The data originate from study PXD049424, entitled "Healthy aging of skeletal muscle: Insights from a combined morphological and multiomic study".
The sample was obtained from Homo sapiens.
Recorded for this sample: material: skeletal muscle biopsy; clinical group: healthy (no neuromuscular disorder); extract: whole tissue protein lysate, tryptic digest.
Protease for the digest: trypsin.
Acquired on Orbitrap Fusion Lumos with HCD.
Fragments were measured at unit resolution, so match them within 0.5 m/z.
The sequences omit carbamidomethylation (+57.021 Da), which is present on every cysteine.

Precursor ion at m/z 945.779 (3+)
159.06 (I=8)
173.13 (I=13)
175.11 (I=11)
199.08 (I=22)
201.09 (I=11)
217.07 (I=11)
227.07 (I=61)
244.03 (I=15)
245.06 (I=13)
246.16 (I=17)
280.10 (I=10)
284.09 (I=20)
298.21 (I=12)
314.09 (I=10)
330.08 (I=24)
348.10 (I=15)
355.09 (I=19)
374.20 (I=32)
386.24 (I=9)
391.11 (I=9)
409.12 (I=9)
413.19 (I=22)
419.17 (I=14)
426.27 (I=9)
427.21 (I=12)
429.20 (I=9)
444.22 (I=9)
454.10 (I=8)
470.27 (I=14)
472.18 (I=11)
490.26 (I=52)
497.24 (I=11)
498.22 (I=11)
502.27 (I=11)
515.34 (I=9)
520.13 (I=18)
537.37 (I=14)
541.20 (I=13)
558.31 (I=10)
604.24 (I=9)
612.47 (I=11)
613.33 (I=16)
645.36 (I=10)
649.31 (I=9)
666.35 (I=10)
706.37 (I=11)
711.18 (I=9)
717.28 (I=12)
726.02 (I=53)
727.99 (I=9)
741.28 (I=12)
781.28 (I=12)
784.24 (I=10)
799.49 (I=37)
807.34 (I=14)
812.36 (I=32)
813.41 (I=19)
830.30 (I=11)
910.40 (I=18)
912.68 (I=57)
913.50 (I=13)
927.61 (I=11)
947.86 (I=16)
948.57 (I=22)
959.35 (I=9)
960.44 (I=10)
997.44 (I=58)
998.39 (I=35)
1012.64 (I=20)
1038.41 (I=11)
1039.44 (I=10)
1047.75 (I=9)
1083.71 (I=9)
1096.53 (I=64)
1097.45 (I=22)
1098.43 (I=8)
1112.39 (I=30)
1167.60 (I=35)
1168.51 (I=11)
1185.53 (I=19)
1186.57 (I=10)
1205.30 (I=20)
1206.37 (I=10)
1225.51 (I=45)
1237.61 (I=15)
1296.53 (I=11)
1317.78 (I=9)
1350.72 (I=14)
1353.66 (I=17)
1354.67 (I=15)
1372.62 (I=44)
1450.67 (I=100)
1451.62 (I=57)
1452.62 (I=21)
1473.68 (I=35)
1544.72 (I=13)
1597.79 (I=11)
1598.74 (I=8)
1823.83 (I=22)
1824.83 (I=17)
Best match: LSPEWGAAEAPEFPGEAVSEDEYKAR (prob. 99%)
Modified residues: none; Molecular formula: C126H183N31O44; Cleavages seen: 23 of 25; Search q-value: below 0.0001; Protein match: Obscurin (OBSCN, Q5VST9); Protein's organism: Homo sapiens; Observed mass: 2834.315 Da; Order taken from the database: L1-S2, P11-E12
Marked peaks:
- imm W, 159.06
- a2, 173.13
- y1, 175.11
- b2, 201.09
- y2, 246.16
- b3, 298.21
- y3, 374.20
- b4, 427.21
- y4, 537.37
- b5, 613.33
- y5, 666.35
- y13^2+, 726.02
- b7, 741.28
- y6, 781.28
- y14^2+, 799.49
- b8, 812.36
- b8 M+1, 813.41
- y7, 910.40
- y16^2+, 912.68
- y17^2+, 947.86
- y8, 997.44
- y8 M+1, 998.39
- y18^2+, 1012.64
- y20^2+, 1083.71
- y9, 1096.53
- y9 M+1, 1097.45
- y10, 1167.60
- y10 M+1, 1168.51
- y22^2+, 1205.30
- y11, 1296.53
- y12, 1353.66
- y12 M+1, 1354.67
- y13, 1450.67
- y13 M+1, 1451.62
- y14, 1597.79
- y14 M+1, 1598.74
- y16, 1823.83
- y16 M+1, 1824.83